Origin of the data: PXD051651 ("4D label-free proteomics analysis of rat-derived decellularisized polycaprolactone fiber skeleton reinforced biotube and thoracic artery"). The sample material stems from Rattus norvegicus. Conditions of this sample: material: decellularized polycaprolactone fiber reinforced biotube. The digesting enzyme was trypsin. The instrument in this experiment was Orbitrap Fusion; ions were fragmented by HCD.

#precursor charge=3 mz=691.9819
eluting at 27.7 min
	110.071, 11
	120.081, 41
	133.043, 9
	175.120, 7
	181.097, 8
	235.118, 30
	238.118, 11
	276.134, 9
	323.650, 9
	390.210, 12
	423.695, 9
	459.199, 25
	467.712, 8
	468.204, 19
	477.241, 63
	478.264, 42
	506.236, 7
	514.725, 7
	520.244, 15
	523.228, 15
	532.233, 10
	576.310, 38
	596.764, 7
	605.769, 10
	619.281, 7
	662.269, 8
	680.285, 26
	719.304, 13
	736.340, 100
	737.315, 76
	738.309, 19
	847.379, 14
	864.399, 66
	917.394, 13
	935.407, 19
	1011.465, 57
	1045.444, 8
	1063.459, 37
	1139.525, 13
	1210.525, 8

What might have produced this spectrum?
1. HPGEVC(+57.02)GPTQFQC(+57.02)VSTNR | 99%

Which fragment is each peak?
175.120 = y1, 390.210 = y3, 477.241 = y4, 576.310 = y5, 736.340 = y6, 864.399 = y7, 1011.465 = y8, 506.236 = y8²⁺, 1139.525 = y9, 235.118 = b2, 520.244 = b5, 680.285 = b6, 935.407 = b9, 468.204 = b9²⁺, 1063.459 = b10, 532.233 = b10²⁺, 1210.525 = b11, 605.769 = b11²⁺, 847.379 = y7-NH3, 423.695 = y7-H2O²⁺, 662.269 = b6-H2O, 917.394 = b9-H2O, 459.199 = b9-H2O²⁺, 1045.444 = b10-H2O, 523.228 = b10-H2O²⁺, 596.764 = b11-H2O²⁺, 276.134 = internal QF, 110.071 = imm(H), 120.081 = imm(F), 133.043 = imm(C(cam))

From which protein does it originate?
Heparan sulfate proteoglycan 2 (Hspg2, F1LTJ5), residues 379 to 396.

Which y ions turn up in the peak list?
y1, y3, y4, y5, y6, y7, y8 and y9.

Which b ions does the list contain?
b2, b5, b6, b9, b10 and b11.